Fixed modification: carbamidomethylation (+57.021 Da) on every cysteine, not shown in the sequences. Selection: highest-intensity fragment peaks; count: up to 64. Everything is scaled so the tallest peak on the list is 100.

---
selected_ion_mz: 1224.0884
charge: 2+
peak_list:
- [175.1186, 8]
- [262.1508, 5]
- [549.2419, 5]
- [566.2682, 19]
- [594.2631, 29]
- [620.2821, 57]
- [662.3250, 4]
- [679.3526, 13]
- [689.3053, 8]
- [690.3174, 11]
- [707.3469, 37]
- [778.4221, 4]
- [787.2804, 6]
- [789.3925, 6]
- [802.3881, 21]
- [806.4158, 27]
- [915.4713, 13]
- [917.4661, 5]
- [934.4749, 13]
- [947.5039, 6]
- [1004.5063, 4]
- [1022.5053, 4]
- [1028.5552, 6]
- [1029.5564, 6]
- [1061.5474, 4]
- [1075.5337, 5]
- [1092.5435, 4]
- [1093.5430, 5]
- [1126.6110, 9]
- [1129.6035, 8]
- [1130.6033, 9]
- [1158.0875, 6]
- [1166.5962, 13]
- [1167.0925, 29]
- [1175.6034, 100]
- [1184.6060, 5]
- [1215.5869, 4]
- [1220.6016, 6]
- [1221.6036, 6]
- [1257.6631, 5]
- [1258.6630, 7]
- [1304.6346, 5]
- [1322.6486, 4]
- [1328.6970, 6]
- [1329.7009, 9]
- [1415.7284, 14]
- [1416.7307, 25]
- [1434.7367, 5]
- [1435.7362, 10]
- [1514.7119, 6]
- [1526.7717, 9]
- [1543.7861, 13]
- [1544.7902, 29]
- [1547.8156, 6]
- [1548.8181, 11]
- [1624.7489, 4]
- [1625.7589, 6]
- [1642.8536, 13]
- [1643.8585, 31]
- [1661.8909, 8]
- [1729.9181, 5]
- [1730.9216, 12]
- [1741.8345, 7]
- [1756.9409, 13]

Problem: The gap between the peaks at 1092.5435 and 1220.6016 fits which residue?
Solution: Delta = 128.0581; match: glutamine (Q) (residue mass 128.0586).

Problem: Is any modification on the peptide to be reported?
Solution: Yes, it carries phosphorylation on S16.

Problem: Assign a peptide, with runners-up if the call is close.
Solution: VENNHLVQSAQTLLLS(+79.97)PCTSR, near certain

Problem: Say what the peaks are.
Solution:
620.28,y5
707.35,b6
594.26,b5
806.42,b7
1416.73,b13-H2O
802.39,y7-H3PO4
566.27,a5
1415.73,y13-H3PO4
915.47,y8-H3PO4
1543.79,y14-H3PO4
679.35,a6
934.47,b8
690.32,b6-NH3
1130.60,y10-H3PO4 M+1
1329.70,y12-H3PO4 M+1
689.31,y6-H3PO4
1129.60,y10-H3PO4
175.12,y1
1258.66,y11-H3PO4 M+1
1221.60,b11 M+1
1029.56,y9-H3PO4 M+1
1625.76,y14-NH3 M+1
1328.70,y12-H3PO4
1220.60,b11
787.28,y6
1547.82,b14
789.39,b7-NH3
1028.56,y9-H3PO4
262.15,y2
1434.74,b13
1093.54,b10 M+1
1304.63,b12-NH3
1257.66,y11-H3PO4
1729.92,b16-H3PO4
778.42,a7
1092.54,b10
1624.75,y14-NH3
1215.59,precursor-NH3^2